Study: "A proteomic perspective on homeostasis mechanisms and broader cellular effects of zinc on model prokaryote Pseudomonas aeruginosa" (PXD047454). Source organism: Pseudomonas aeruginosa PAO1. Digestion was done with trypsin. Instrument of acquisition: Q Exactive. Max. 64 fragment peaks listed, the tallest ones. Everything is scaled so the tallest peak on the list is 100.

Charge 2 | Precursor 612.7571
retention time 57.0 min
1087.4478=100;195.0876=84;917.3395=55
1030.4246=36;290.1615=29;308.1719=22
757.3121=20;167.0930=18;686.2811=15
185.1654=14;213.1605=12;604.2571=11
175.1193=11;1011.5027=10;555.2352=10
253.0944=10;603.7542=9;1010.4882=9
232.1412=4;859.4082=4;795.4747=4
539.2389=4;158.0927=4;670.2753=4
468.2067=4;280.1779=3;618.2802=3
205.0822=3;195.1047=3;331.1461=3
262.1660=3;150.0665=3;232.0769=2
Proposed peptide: HGIC[+57.0215]AMC[+57.0215]YGR (confident)
Mods: carbamidomethylation on C4 and carbamidomethylation on C7
Matched intensity: 85%
Cleavages seen: 8 of 9
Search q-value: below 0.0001
Protein's organism: Pseudomonas aeruginosa
Observed mass: 1223.500 Da
What each peak is:
| m/z | ion |
|---|---|
| 158.0927 | y1-NH3 |
| 167.0930 | a2 |
| 175.1193 | y1 |
| 195.0876 | b2 |
| 232.0769 | int. C[+57.0215]A |
| 232.1412 | y2 |
| 280.1779 | a3 |
| 290.1615 | b3-H2O |
| 308.1719 | b3 |
| 331.1461 | int. GIC[+57.0215] |
| 468.2067 | b4 |
| 539.2389 | b5 |
| 555.2352 | y4 |
| 603.7542 | precursor-H2O²⁺ |
| 604.2571 | precursor-H2O²⁺+i |
| 670.2753 | b6 |
| 686.2811 | y5 |
| 757.3121 | y6 |
| 917.3395 | y7 |
| 1030.4246 | y8 |
| 1087.4478 | y9 |